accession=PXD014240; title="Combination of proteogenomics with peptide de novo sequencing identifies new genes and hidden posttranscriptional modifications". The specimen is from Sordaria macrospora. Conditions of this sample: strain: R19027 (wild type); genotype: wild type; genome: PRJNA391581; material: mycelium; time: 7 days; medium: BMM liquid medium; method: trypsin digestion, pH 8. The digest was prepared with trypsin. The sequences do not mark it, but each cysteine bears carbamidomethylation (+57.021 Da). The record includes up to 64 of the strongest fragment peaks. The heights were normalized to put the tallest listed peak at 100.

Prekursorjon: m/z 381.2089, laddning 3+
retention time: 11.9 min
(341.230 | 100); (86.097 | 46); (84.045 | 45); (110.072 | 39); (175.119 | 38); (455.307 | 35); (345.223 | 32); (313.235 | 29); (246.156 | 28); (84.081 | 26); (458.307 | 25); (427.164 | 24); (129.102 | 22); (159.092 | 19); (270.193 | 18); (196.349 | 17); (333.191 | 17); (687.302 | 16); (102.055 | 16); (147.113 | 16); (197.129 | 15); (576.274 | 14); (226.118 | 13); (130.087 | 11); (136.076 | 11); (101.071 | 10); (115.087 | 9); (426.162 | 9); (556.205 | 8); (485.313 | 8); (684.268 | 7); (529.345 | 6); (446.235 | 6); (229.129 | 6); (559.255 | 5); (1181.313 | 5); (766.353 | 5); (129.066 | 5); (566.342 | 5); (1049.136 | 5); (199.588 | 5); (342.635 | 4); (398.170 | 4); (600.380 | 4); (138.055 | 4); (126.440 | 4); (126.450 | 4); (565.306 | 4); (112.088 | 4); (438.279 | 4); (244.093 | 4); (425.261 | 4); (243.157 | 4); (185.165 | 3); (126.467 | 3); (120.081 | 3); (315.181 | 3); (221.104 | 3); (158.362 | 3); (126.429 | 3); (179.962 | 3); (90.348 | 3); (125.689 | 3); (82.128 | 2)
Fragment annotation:
- y1, 147.113
- y2, 333.191
- y4, 576.274
- b2, 270.193
- b3, 341.230
- b4, 438.279
- b5, 566.342
- y1-H2O, 129.102
- y1-NH3, 130.087
- y2-H2O, 315.181
- y4-NH3, 559.255
- y5-NH3, 687.302
- a3, 313.235
- E-H2O immonium, 84.045
- K-NH3 immonium, 84.081
- L/I immonium, 86.097
- Q immonium, 101.071
- E immonium, 102.055
- R-NH3 immonium, 112.088
- W immonium, 159.092
Sequence: RLAPQNEWK (very high, 99%)
Mods: none
Formula: C51H80N16O14
Calculated mass: 1140.6040 Da
Precursor error: +0.8 ppm
Intensity explained: 50%
Backbone bonds with an ion: 6 of 8
Organism: Sordaria macrospora
Specificity: one end was not made by the enzyme